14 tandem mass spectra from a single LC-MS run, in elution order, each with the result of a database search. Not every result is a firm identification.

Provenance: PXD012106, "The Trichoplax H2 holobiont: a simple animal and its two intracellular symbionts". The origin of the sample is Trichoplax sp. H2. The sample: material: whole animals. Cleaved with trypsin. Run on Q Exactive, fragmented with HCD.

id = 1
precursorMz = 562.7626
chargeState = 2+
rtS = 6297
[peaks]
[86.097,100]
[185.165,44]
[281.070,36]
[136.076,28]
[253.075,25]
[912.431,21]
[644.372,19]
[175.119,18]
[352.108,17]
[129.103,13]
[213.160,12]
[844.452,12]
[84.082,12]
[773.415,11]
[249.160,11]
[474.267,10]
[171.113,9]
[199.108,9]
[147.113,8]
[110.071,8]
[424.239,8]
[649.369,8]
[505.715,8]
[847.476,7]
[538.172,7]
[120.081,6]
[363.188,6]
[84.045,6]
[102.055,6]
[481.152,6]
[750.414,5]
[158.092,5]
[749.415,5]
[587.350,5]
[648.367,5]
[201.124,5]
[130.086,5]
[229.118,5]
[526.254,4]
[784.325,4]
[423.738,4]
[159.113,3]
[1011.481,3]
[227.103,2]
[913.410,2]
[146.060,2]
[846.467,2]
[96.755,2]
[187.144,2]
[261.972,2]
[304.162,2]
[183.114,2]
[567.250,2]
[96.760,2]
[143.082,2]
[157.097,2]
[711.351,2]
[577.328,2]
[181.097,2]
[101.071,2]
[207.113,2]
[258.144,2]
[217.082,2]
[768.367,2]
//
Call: C(+39.99)HAEGLGIER
Certainty: 75%
Precursor neutral mass: 1123.511 Da
Fragment annotation: 175.12 -> y1+; 304.16 -> y2+; 474.27 -> y4+; 587.35 -> y5+; 644.37 -> y6+; 773.42 -> y7+; 844.45 -> y8+; 281.07 -> b2+; 352.11 -> b3+; 481.15 -> b4+; 538.17 -> b5+; 158.09 -> y1-NH3+; 253.08 -> a2+; 171.11 -> GL internal; 84.05 -> immonium E-H2O; 86.10 -> immonium L/I; 102.06 -> immonium E; 110.07 -> immonium H

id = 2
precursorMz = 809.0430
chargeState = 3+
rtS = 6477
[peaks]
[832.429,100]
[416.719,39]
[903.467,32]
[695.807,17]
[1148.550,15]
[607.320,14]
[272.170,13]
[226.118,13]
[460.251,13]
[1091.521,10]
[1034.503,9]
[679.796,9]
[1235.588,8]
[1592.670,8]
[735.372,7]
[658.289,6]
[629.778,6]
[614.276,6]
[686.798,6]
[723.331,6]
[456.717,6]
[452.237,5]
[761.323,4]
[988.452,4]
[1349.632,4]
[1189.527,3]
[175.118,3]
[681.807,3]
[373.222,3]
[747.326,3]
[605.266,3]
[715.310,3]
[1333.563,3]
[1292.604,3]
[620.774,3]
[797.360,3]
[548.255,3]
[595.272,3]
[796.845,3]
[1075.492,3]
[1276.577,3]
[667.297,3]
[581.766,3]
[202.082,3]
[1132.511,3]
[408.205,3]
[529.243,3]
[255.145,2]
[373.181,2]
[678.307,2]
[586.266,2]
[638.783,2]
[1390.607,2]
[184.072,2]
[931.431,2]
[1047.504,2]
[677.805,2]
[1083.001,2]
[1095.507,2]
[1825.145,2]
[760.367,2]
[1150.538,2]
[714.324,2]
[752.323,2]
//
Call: unidentified
Precursor neutral mass: 2424.107 Da

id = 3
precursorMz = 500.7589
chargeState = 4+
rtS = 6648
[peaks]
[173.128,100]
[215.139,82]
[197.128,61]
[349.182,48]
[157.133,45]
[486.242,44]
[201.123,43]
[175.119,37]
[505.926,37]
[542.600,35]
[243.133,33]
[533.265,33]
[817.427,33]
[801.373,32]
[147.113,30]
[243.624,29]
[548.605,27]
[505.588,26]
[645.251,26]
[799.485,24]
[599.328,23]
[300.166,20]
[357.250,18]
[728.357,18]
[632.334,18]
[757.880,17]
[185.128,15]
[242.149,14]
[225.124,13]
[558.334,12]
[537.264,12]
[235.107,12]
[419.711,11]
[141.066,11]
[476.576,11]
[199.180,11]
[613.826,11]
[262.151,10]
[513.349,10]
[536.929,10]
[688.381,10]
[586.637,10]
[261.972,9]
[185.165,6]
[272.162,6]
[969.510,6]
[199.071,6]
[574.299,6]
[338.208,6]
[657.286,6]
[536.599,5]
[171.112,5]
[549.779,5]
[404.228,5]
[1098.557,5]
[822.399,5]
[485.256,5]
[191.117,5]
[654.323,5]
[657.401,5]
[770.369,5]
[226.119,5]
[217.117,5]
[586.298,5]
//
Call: ELLESSNKEIQELHSSR picked at isotope +1
Certainty: 99%
Chemical formula: C83H139N25O32 | Calculated mass: 1998.0018 Da | Matched intensity: 44% | Bond coverage: 12 of 16 | Precursor neutral mass: 1999.006 Da (M+1 peak)
Fragment annotation: 175.12 -> y1+; 262.15 -> y2+; 349.18 -> y3+; 486.24 -> y4+; 243.62 -> y4++; 599.33 -> y5+; 300.17 -> y5++; 969.51 -> y8+; 1098.56 -> y9+; 549.78 -> y9++; 613.83 -> y10++; 476.58 -> y12+++; 757.88 -> y13++; 505.59 -> y13+++; 822.40 -> y14++; 548.61 -> y14+++; 586.30 -> y15+++; 243.13 -> b2+; 485.26 -> b4+; 235.11 -> y4-NH3++; 419.71 -> y7-H2O++; 225.12 -> b2-H2O+; 338.21 -> b3-H2O+; 215.14 -> a2+; 242.15 -> IQ internal; 505.93 -> y13+++ isotope; 586.64 -> y15+++ isotope

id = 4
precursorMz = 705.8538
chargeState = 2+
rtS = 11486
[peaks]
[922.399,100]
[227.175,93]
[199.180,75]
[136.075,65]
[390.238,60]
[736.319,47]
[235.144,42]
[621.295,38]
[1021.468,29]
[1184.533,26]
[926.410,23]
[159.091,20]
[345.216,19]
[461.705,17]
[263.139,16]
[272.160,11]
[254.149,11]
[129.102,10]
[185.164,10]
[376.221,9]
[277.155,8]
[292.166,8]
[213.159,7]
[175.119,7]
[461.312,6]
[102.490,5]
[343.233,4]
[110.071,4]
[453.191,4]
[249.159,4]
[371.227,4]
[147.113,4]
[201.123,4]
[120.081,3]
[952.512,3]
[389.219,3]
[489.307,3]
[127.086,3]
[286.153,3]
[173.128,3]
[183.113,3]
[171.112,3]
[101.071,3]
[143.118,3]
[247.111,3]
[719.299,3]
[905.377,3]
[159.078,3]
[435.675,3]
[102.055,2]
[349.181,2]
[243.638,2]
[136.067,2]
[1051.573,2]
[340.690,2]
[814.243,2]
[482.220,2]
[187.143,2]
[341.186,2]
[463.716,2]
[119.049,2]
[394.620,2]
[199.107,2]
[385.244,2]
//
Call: ILYVWN(+0.98)GSQSSR
Certainty: 99%
Chemical formula: C63H95N17O20 | Calculated mass: 1409.6939 Da | Matched intensity: 79% | Bond coverage: 7 of 11 | Precursor neutral mass: 1409.693 Da
Fragment annotation: 175.12 -> y1+; 349.18 -> y3+; 621.30 -> y6+; 736.32 -> y7+; 922.40 -> y8+; 461.71 -> y8++; 1021.47 -> y9+; 1184.53 -> y10+; 227.18 -> b2+; 390.24 -> b3+; 489.31 -> b4+; 719.30 -> y7-NH3+; 905.38 -> y8-NH3+; 453.19 -> y8-NH3++; 199.18 -> a2+; 461.31 -> a4+; 235.14 -> YV-CO internal; 249.16 -> LY-CO internal; 263.14 -> YV internal; 277.16 -> LY internal; 286.15 -> VW internal; 376.22 -> LYV internal; 101.07 -> immonium Q; 136.08 -> immonium Y; 159.09 -> immonium W

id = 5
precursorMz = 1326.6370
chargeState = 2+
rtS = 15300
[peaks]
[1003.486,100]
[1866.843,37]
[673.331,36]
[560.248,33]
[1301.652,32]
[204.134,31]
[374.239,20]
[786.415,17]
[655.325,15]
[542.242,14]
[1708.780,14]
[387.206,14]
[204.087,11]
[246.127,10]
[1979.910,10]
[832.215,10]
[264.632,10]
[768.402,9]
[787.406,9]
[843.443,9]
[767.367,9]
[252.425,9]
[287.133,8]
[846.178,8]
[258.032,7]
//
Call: TGQC(+57.02)LIIGTYEN(+0.98)GIQPGEC(+57.02)SVAVGK
Certainty: 85%
Chemical formula: C112H182N30O40S2 | Calculated mass: 2651.2571 Da | Matched intensity: 83% | Bond coverage: 10 of 24 | Precursor neutral mass: 2651.259 Da
Fragment annotation: 204.13 -> y2+; 374.24 -> y4+; 1003.49 -> y10+; 1301.65 -> y13+; 1708.78 -> y16+; 1866.84 -> y18+; 1979.91 -> y19+; 287.13 -> b3+; 560.25 -> b5+; 673.33 -> b6+; 786.42 -> b7+; 843.44 -> b8+; 542.24 -> b5-H2O+; 655.33 -> b6-H2O+; 768.40 -> b7-H2O+; 387.21 -> C(+57.02)LI internal

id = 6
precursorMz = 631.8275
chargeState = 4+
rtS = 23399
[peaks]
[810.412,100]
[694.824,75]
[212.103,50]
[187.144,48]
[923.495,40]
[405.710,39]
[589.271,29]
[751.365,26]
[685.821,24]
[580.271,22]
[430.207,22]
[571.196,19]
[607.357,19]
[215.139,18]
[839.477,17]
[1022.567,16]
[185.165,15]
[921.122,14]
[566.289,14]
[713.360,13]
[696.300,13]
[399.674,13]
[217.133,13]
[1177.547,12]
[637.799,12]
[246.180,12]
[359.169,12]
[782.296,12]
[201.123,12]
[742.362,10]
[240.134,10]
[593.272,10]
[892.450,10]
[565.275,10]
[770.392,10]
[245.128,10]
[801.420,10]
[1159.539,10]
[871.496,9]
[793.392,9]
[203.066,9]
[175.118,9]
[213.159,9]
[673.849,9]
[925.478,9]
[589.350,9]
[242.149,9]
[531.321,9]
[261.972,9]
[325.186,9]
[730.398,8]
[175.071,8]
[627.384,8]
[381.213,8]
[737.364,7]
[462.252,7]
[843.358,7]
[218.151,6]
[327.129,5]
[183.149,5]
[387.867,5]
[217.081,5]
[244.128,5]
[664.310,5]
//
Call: EKVLHPDENDPNIVLPFNAYAK picked at isotope +1
Certainty: 99%
Chemical formula: C115H175N29O35 | Calculated mass: 2522.2805 Da | Matched intensity: 70% | Bond coverage: 11 of 21 | Precursor neutral mass: 2523.281 Da (M+1 peak)
Fragment annotation: 218.15 -> y2+; 381.21 -> y3+; 566.29 -> y5+; 713.36 -> y6+; 810.41 -> y7+; 405.71 -> y7++; 923.50 -> y8+; 462.25 -> y8++; 1022.57 -> y9+; 607.36 -> b5+; 1177.55 -> b10+; 589.27 -> b10++; 637.80 -> b11++; 694.82 -> b12++; 751.37 -> b13++; 201.12 -> y2-NH3+; 793.39 -> y7-NH3+; 240.13 -> b2-H2O+; 589.35 -> b5-H2O+; 801.42 -> b7-H2O+; 1159.54 -> b10-H2O+; 580.27 -> b10-H2O++; 685.82 -> b12-H2O++; 742.36 -> b13-H2O++; 185.17 -> VL-CO internal; 212.10 -> PN internal; 213.16 -> VL internal; 217.13 -> PF-CO internal; 245.13 -> PF internal; 325.19 -> PNI internal; 327.13 -> NDP internal; 359.17 -> PFN internal; 430.21 -> PFNA internal; 571.20 -> PDEND internal; 593.27 -> PFNAY internal; 664.31 -> PFNAYA internal

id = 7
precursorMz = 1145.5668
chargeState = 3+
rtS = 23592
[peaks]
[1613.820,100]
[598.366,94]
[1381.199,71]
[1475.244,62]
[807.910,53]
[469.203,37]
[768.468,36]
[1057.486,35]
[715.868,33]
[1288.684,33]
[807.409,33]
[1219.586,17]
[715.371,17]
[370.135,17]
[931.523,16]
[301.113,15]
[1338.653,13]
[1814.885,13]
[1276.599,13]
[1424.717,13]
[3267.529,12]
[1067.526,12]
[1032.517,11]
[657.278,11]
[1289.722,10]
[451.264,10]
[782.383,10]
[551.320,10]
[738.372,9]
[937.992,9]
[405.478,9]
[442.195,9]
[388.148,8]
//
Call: NGQSVTSPLLGTFC(+57.02)GTTVPSPITSSEN(+0.98)HLYIR
Certainty: 65%
Precursor neutral mass: 3433.679 Da
Fragment annotation: 451.26 -> y3+; 1032.52 -> y8+; 715.87 -> y12++; 807.91 -> y14++; 1219.59 -> y22++; 1381.20 -> y25++; 1424.72 -> y26++; 1475.24 -> y27++; 370.14 -> b4-NH3+; 469.20 -> b5-NH3+; 657.28 -> b7-NH3+

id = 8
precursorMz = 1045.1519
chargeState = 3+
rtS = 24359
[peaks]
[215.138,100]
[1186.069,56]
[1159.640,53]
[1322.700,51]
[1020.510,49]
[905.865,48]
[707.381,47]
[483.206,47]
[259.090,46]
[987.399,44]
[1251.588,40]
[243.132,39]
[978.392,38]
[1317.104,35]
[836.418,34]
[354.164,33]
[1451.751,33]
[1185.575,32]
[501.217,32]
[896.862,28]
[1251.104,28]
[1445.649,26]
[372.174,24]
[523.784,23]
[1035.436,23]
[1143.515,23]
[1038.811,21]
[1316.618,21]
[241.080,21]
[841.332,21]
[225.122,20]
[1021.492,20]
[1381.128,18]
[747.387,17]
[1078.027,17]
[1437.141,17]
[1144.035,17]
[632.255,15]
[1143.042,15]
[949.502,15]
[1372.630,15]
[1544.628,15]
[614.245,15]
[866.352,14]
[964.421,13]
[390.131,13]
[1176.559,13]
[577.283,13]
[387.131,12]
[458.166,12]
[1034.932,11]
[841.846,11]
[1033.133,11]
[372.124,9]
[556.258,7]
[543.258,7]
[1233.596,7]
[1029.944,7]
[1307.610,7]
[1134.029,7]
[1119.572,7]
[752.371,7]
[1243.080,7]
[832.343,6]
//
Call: EIEEMMSQDHSLNHEYLPIEGLQSFR picked at isotope +1
Certainty: 99%
Chemical formula: C135H206N36O46S2 | Calculated mass: 3131.4328 Da | Matched intensity: 78% | Bond coverage: 15 of 25 | Precursor neutral mass: 3132.434 Da (M+1 peak)
Fragment annotation: 707.38 -> y6+; 836.42 -> y7+; 949.50 -> y8+; 523.78 -> y9++; 1159.64 -> y10+; 1322.70 -> y11+; 1451.75 -> y12+; 1020.51 -> y17++; 1078.03 -> y18++; 1185.58 -> y20++; 1251.10 -> y21++; 1316.62 -> y22++; 1381.13 -> y23++; 1445.65 -> y24++; 243.13 -> b2+; 372.17 -> b3+; 501.22 -> b4+; 632.26 -> b5+; 978.39 -> b8+; 1544.63 -> b13+; 905.87 -> b15++; 987.40 -> b16++; 1176.56 -> y20-H2O++; 1307.61 -> y22-H2O++; 1372.63 -> y23-NH3++; 1437.14 -> y24-NH3++; 225.12 -> b2-H2O+; 354.16 -> b3-H2O+; 483.21 -> b4-H2O+; 614.25 -> b5-H2O+; 832.34 -> b14-H2O++; 896.86 -> b15-H2O++; 1034.93 -> b17-H2O++; 1035.44 -> b17-NH3++; 215.14 -> a2+; 1038.81 -> p-H2O+++; 241.08 -> EE-H2O internal; 259.09 -> EE internal; 390.13 -> EEM internal; 1186.07 -> y20++ isotope

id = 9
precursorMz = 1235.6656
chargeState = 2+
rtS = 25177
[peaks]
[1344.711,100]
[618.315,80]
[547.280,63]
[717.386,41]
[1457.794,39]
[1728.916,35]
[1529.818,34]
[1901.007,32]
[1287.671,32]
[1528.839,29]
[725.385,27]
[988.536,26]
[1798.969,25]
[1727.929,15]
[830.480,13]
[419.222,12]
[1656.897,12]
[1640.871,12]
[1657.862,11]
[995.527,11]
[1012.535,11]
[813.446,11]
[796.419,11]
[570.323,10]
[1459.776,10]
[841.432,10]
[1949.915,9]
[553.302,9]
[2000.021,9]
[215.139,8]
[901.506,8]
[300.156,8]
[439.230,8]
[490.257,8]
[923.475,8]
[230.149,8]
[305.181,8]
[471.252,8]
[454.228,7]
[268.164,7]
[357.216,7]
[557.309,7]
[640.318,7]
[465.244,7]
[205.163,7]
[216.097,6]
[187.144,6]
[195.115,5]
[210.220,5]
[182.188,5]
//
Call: ATLNAVTAAQAIGGEISALVAGANASK picked at isotope +1
Certainty: 90%
Chemical formula: C105H181N31O37 | Calculated mass: 2468.3235 Da | Matched intensity: 73% | Bond coverage: 18 of 26 | Precursor neutral mass: 2469.317 Da (M+1 peak)
Fragment annotation: 305.18 -> y3+; 419.22 -> y4+; 490.26 -> y5+; 547.28 -> y6+; 618.32 -> y7+; 717.39 -> y8+; 830.48 -> y9+; 901.51 -> y10+; 988.54 -> y11+; 1287.67 -> y14+; 1344.71 -> y15+; 1457.79 -> y16+; 1528.84 -> y17+; 1656.90 -> y18+; 1727.93 -> y19+; 1798.97 -> y20+; 471.25 -> b5+; 570.32 -> b6+; 813.45 -> b9+; 1012.54 -> b11+; 268.16 -> b3-H2O+; 454.23 -> b5-NH3+; 553.30 -> b6-NH3+; 725.39 -> b8-NH3+; 796.42 -> b9-NH3+; 995.53 -> b11-NH3+; 187.14 -> TL-CO internal; 215.14 -> TL internal; 300.16 -> GEI internal

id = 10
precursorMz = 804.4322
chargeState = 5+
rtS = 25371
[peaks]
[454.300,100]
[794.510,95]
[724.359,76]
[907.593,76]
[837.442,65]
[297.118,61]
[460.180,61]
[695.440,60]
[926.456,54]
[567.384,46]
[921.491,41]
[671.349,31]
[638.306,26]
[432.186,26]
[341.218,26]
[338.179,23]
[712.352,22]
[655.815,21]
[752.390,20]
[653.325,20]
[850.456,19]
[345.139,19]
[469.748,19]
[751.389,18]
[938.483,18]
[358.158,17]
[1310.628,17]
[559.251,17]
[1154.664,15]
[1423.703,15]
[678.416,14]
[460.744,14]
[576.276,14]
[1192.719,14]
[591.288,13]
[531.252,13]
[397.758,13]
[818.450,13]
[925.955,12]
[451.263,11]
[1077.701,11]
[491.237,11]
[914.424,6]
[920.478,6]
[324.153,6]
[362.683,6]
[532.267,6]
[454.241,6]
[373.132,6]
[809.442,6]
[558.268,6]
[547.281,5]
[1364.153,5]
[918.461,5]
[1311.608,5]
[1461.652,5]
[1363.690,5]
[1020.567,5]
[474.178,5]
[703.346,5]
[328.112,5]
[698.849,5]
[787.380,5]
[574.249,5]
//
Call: THVLSDAITQDELLAFVDNLNKDDGVDGILVQLPLPK picked at isotope +2
Certainty: 85%
Chemical formula: C179H291N45O59 | Calculated mass: 4015.1154 Da | Matched intensity: 62% | Bond coverage: 16 of 36 | Precursor neutral mass: 4017.125 Da (M+2 peak)
Fragment annotation: 454.30 -> y4+; 567.38 -> y5+; 695.44 -> y6+; 794.51 -> y7+; 397.76 -> y7++; 907.59 -> y8+; 1077.70 -> y10+; 1192.72 -> y11+; 338.18 -> b3+; 451.26 -> b4+; 653.33 -> b6+; 724.36 -> b7+; 362.68 -> b7++; 837.44 -> b8+; 938.48 -> b9+; 469.75 -> b9++; 591.29 -> b11++; 1310.63 -> b12+; 655.82 -> b12++; 1423.70 -> b13+; 712.35 -> b13++; 678.42 -> y6-NH3+; 920.48 -> b9-H2O+; 460.74 -> b9-H2O++; 703.35 -> b13-H2O++; 918.46 -> b17-H2O++; 809.44 -> a8+; 341.22 -> LVQ internal; 345.14 -> TQD internal; 358.16 -> DEL internal; 373.13 -> QDE internal; 474.18 -> TQDE internal

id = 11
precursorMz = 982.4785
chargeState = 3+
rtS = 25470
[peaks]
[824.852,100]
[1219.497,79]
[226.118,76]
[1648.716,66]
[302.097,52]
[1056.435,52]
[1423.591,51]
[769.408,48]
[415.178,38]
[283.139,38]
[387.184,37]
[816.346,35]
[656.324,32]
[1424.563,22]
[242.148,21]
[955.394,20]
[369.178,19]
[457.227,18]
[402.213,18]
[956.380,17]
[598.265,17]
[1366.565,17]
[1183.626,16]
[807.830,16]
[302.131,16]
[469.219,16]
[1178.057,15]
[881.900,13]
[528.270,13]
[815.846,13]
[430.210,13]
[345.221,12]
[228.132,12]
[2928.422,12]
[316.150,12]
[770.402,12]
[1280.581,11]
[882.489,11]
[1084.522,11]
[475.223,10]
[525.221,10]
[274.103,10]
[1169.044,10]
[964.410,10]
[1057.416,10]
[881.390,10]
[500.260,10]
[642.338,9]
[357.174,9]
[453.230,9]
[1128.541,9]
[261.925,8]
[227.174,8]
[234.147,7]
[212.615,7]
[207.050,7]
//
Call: ADDIIQILSDVLPQGFYTNQDEYMR picked at isotope +1
Certainty: 99%
Chemical formula: C130H198N32O44S | Calculated mass: 2943.3960 Da | Matched intensity: 75% | Bond coverage: 15 of 24 | Precursor neutral mass: 2944.414 Da (M+1 peak)
Fragment annotation: 469.22 -> y3+; 598.27 -> y4+; 955.39 -> y7+; 1056.44 -> y8+; 1219.50 -> y9+; 1366.57 -> y10+; 1423.59 -> y11+; 1648.72 -> y13+; 824.85 -> y13++; 881.39 -> y14++; 302.10 -> b3+; 415.18 -> b4+; 528.27 -> b5+; 656.32 -> b6+; 769.41 -> b7+; 882.49 -> b8+; 1183.63 -> b11+; 815.85 -> y13-H2O++; 816.35 -> y13-NH3++; 274.10 -> a3+; 387.18 -> a4+; 226.12 -> PQ internal; 227.17 -> II internal; 242.15 -> IQ internal; 283.14 -> PQG internal; 302.13 -> SDV internal; 316.15 -> LSD internal; 430.21 -> PQGF internal; 457.23 -> DDII internal

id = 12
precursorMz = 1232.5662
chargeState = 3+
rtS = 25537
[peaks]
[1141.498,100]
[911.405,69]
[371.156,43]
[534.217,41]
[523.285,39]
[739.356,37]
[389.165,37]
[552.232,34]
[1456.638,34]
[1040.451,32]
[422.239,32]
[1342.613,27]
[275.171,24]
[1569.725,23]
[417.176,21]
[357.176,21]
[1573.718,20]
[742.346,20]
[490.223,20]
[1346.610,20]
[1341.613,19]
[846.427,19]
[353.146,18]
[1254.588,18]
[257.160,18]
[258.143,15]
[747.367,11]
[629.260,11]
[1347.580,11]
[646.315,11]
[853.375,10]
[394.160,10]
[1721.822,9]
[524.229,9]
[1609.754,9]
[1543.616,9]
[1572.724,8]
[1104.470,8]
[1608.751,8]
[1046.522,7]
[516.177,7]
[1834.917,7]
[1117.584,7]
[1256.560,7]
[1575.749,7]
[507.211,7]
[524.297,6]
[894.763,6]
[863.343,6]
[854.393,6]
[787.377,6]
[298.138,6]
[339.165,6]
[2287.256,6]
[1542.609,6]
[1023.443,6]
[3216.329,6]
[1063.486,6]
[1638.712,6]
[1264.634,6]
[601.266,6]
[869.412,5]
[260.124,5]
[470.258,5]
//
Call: SATEYPGFDTSEEGALIENLLDSITEGDSETFQK picked at isotope +2
Certainty: 90%
Not ruled out: SATEYPGFDTSEEGALIEN(+0.98)LLDSITEGDSETFQK picked at isotope +1 (5%)
The 1 Da shift has two readings: isotope or deamidation.
Chemical formula: C159H241N37O64 | Calculated mass: 3692.6741 Da | Matched intensity: 69% | Bond coverage: 17 of 33 | Precursor neutral mass: 3694.677 Da (M+2 peak)
Fragment annotation under the best match: 275.17 -> y2+; 422.24 -> y3+; 523.29 -> y4+; 739.36 -> y6+; 854.39 -> y7+; 911.41 -> y8+; 1040.45 -> y9+; 1141.50 -> y10+; 1254.59 -> y11+; 1341.61 -> y12+; 1456.64 -> y13+; 1569.73 -> y14+; 260.12 -> b3+; 389.17 -> b4+; 552.23 -> b5+; 853.38 -> b8+; 1542.61 -> b15+; 257.16 -> y2-H2O+; 258.14 -> y2-NH3+; 371.16 -> b4-H2O+; 534.22 -> b5-H2O+; 339.17 -> IEN-H2O internal; 357.18 -> IEN internal; 394.16 -> TEY internal; 417.18 -> PGFD internal; 470.26 -> LIEN internal; 1342.61 -> y12+ isotope; 1543.62 -> b15+ isotope

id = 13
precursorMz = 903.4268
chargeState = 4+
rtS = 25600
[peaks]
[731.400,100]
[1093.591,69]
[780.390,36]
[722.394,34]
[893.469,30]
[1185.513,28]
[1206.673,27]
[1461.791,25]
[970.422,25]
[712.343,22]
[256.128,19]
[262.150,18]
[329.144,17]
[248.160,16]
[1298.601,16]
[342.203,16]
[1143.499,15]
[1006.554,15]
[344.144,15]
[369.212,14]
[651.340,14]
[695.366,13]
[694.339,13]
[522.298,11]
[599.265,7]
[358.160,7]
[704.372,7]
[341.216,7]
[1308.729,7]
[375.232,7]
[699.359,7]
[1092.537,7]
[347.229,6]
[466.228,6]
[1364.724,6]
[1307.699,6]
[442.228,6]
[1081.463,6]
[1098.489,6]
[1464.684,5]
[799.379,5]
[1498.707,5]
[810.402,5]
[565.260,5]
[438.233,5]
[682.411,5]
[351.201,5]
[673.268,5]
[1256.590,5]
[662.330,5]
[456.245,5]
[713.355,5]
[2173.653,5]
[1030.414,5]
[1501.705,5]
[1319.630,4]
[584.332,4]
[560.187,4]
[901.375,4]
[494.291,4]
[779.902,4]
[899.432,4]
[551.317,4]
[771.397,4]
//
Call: IIDLEDAEDEIEDIQ(+0.98)QEITVLSQC(+57.02)DSNFVTK
Certainty: 30%
Not ruled out: IIDLEDAEDEIEDIQQ(+0.98)EITVLSQC(+57.02)DSNFVTK (30%); IIDLEDAEDEIEDIQQEITVLSQC(+57.02)DSNFVTK picked at isotope +1 (30%)
The 1 Da shift has two readings: isotope or deamidation.
Precursor neutral mass: 3609.678 Da
Fragment annotation under the best match: 248.16 -> y2+; 347.23 -> y3+; 494.29 -> y4+; 695.37 -> y6+; 810.40 -> y7+; 970.42 -> y8+; 1098.49 -> y9+; 1185.51 -> y10+; 1298.60 -> y11+; 1498.71 -> y13+; 342.20 -> b3+; 584.33 -> b5+; 699.36 -> b6+; 899.43 -> b8+; 1143.50 -> b10+; 1256.59 -> b11+; 1081.46 -> y9-NH3+; 358.16 -> DLE internal

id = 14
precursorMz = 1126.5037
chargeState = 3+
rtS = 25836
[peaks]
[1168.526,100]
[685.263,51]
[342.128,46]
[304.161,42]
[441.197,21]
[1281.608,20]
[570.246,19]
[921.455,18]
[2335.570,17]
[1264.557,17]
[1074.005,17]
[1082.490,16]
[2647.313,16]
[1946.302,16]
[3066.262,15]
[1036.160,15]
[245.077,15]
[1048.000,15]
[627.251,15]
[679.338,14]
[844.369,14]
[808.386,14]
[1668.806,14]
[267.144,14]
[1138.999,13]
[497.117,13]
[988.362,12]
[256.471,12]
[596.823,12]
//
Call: QIC(+57.02)NQSLEQYPDEVEDFISC(+57.02)LEEFVER picked at isotope +1
Certainty: 90%
Chemical formula: C145H218N36O53S2 | Calculated mass: 3375.4911 Da | Matched intensity: 60% | Bond coverage: 7 of 26 | Precursor neutral mass: 3376.489 Da (M+1 peak)
Fragment annotation: 304.16 -> y2+; 679.34 -> y5+; 808.39 -> y6+; 921.46 -> y7+; 1168.53 -> y9+; 1281.61 -> y10+; 1264.56 -> b10+; 627.25 -> b5-NH3+; 245.08 -> DE internal; 342.13 -> PDE internal; 441.20 -> PDEV internal; 685.26 -> PDEVED internal